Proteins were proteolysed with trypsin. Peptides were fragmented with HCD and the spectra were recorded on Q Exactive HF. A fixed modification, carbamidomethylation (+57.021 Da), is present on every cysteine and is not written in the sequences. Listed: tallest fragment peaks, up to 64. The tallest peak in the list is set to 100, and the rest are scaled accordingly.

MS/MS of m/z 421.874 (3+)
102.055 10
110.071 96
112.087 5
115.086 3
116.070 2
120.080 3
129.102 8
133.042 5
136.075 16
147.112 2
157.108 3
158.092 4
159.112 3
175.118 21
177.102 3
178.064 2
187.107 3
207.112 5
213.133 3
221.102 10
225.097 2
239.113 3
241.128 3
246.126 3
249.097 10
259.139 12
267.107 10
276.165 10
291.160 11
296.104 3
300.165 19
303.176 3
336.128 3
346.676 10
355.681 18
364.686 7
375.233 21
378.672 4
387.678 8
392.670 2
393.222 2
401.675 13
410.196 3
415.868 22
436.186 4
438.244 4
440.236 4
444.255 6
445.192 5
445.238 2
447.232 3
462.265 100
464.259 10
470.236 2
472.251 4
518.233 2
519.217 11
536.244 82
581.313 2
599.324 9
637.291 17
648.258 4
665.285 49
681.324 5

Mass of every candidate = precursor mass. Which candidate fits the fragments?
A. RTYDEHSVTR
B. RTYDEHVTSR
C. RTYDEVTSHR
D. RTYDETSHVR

Best fit: A
The b and y ions that match come to 11 for A, 8 for B, 6 for C and 6 for D.

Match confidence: very high, 99%
Interpreted peaks: 102.055 imm. E; 110.071 imm. H; 112.087 imm. R-17; 136.075 imm. Y; 157.108 y1-18; 158.092 y1-17; 159.112 int(SV-28); 175.118 y1; 187.107 int(SV); 225.097 int(HS); 239.113 int(EH-28); 241.128 b2-17; 249.097 int(EH-18); 259.139 y2-17; 267.107 int(EH); 276.165 y2; 291.160 y5-18(2+); 300.165 y5(2+); 355.681 y6-18(2+); 364.686 y6(2+); 375.233 y3; 392.670 b6-18(2+); 393.222 a3; 401.675 b6(2+); 415.868 parent-18(3+); 436.186 b7-18(2+); 444.255 y4-18; 445.192 b7(2+); 445.238 y4-17; 462.265 y4; 518.233 b4-18; 519.217 b4-17; 536.244 b4; 581.313 y5-18; 599.324 y5; 637.291 a5; 648.258 b5-17; 665.285 b5